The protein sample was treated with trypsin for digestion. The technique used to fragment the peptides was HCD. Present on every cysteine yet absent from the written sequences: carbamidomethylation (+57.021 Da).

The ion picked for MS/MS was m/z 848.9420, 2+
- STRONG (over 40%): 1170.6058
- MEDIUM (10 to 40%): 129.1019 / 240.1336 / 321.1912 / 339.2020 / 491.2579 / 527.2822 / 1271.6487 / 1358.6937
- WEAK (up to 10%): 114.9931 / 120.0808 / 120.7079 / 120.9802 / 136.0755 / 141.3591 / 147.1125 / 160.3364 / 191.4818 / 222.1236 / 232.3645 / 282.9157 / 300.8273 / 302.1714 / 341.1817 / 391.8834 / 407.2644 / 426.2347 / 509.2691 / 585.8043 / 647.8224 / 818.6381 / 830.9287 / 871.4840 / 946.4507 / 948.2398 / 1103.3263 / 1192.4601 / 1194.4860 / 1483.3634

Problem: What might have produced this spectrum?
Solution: (-17.03)-QKVSTPSDYTLSFLK (prob. 99%)

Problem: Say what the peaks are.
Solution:
y1: 147.1125
y3: 407.2644
y7: 871.4840
y10: 1170.6058
y10^2: 585.8043
y11: 1271.6487
b2: 240.1336
b3: 339.2020
b4: 426.2347
b5: 527.2822
y1-H2O: 129.1019
b2-H2O: 222.1236
b3-H2O: 321.1912
b5-H2O: 509.2691
int TLS: 302.1714
immonium F: 120.0808
immonium Y: 136.0755

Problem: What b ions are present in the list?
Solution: b2, b3, b4 and b5.

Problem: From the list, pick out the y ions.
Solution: y1, y3, y7, y10 and y11.